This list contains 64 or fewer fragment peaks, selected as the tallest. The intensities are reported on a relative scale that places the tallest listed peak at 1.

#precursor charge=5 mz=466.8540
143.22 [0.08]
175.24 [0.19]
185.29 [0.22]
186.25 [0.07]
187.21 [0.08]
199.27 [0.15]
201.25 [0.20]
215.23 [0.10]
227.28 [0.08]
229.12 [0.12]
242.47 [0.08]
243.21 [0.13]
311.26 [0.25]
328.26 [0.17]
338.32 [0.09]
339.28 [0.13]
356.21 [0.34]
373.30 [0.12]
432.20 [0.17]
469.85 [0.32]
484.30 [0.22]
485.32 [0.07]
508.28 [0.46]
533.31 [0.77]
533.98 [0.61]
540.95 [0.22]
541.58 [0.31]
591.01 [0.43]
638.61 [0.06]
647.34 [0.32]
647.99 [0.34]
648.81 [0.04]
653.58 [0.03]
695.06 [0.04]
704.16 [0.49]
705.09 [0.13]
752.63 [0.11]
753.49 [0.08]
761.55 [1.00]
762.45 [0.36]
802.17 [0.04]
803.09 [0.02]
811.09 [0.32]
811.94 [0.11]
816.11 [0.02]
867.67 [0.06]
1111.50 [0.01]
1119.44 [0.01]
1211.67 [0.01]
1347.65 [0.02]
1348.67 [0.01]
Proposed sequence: QGGIQLLVDLLDHRMTEVHR (0.99)
Modifications: none; Chemical formula: C100H168N32O30S; Monoisotopic mass: 2329.2325 Da; Precursor error: +0.5 ppm; Explained intensity: 62%; Bond coverage: 11 of 19
Fragment annotation: y1 at 175.24 | a3 at 215.23 | b3 at 243.21 | a4 at 328.26 | b4-H2O at 338.32 | b4-NH3 at 339.28 | b4 at 356.21 | y10+++ at 432.20 | y11+++ at 469.85 | b5 at 484.30 | b5 M+1 at 485.32 | y12+++ at 508.28 | y8++ at 533.31 | y9++ at 591.01 | y10-H2O++ at 638.61 | y10++ at 647.34 | y11-H2O++ at 695.06 | y11++ at 704.16 | y12-H2O++ at 752.63 | y12++ at 761.55 | y13-H2O++ at 802.17 | y13++ at 811.09 | y14++ at 867.67

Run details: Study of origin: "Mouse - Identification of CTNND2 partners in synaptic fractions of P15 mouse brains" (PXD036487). Sample source (organism): Mus musculus. Experimental condition: strain: Swiss; material: brain synaptic membrane fraction; time: postnatal day 15. Proteolytic enzyme: trypsin. How were the spectra acquired? On Orbitrap Fusion, using HCD. Fragment m/z values are accurate only to about 0.5.